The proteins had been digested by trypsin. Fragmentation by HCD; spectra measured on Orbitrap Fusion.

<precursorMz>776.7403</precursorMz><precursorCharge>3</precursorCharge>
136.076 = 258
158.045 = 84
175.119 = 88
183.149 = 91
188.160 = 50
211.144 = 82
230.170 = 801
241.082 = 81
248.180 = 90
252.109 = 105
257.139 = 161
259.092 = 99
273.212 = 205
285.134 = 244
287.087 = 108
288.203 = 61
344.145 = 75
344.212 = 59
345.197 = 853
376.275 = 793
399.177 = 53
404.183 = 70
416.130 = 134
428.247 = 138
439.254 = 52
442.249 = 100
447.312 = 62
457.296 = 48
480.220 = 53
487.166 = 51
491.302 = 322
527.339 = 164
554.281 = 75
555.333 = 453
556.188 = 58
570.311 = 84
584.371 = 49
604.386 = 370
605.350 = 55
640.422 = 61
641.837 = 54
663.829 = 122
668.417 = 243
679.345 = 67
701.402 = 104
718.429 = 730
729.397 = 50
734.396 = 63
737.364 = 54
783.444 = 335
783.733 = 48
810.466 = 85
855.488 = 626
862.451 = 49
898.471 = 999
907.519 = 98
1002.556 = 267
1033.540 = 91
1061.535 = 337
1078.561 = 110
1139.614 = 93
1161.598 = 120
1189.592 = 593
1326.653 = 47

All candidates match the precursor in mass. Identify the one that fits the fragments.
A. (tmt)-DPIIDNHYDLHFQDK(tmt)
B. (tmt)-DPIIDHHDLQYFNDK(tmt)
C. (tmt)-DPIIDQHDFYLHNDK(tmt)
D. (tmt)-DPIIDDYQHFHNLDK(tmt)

Answer: D
b and y ions matched to peaks: 7 for A, 9 for B, 12 for C and 20 for D.

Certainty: near certain
Peaks accounted for: b_6 at 898.471 | b_1 at 345.197 | whole tag at 230.170 | y_1 at 376.275 | y_4 at 718.429 | y_5 at 855.488 | b_8 at 1189.592 | b_3 at 555.333 | y_3 at 604.386 | b_7 at 1061.535 | b_5 at 783.444 | y_2 at 491.302 | y_6 at 1002.556 | Imm-Y at 136.076 | HF internal at 285.134 | b_4 at 668.417 | a_3 at 527.339 | HF-CO internal at 257.139 | y_5^2 at 428.247 | b_9^2 at 663.829 | a_8 at 1161.598 | HN internal at 252.109 | y_4-NH3 at 701.402 | b_2 at 442.249 | y_7 at 1139.614 | a_7 at 1033.540 | PI-CO internal at 183.149 | y_7^2 at 570.311 | PI internal at 211.144 | IDD internal at 344.145 | PIIDD internal at 554.281 | a_4 at 640.422 | b_10^2 at 737.364 | FHN internal at 399.177 | HNLD internal at 480.220 | PIID internal at 439.254 | b_9 at 1326.653